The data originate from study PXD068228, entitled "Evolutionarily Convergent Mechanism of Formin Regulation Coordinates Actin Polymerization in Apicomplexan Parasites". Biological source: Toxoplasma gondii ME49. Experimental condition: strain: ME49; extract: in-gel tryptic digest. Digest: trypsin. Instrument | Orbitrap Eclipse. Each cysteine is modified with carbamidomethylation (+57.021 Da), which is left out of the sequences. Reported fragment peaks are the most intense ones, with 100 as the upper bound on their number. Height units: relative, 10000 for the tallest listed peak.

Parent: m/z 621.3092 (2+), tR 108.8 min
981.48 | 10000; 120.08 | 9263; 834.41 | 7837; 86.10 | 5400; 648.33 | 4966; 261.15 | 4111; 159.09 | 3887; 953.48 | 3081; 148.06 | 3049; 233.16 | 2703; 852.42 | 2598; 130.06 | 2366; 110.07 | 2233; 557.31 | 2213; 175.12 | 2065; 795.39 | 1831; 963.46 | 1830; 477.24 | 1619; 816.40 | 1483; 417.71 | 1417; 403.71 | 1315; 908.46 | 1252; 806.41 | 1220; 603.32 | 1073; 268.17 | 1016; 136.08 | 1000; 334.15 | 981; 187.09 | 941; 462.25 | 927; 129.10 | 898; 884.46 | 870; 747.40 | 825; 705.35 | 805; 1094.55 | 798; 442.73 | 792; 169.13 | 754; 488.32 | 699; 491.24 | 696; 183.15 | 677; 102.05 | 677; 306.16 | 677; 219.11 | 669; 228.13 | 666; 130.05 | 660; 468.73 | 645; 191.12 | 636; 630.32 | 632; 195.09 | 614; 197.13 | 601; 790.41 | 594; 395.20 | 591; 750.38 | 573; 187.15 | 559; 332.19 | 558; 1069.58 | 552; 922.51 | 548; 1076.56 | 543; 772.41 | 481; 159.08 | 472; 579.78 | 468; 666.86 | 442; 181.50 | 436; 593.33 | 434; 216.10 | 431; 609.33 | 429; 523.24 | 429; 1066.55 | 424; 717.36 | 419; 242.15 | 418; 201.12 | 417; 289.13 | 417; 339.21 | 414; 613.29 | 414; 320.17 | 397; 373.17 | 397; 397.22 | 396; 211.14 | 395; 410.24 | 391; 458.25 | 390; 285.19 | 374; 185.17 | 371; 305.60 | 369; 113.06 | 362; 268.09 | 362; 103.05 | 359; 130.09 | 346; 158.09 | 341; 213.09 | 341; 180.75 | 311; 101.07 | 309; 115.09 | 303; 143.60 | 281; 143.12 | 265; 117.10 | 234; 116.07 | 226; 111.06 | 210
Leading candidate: GHGPLWWFIE (almost certain, 99%)
Elemental formula: C63H80N14O13
Calculated mass: 1240.6029 Da
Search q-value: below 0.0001
Order not fixed by the main ion series: G1-H2, G3-L5
Peak labels:
imm L/I 86.10
imm E 102.05
imm H 110.07
imm F 120.08
y1-H2O 130.05
y1 148.06
imm W 159.09
internal-PL-CO 183.15
b2 195.09
internal-PL 211.14
y2 261.15
internal-GPL 268.17
internal-WF-CO 306.16
internal-WF 334.15
internal-WW 373.17
b7^2 417.71
b5 462.25
b8^2 491.24
b6-H2O 630.32
b6 648.33
a7 806.41
b7-H2O 816.40
b7 834.41
a8 953.48
b8-H2O 963.46
b8 981.48
b9 1094.55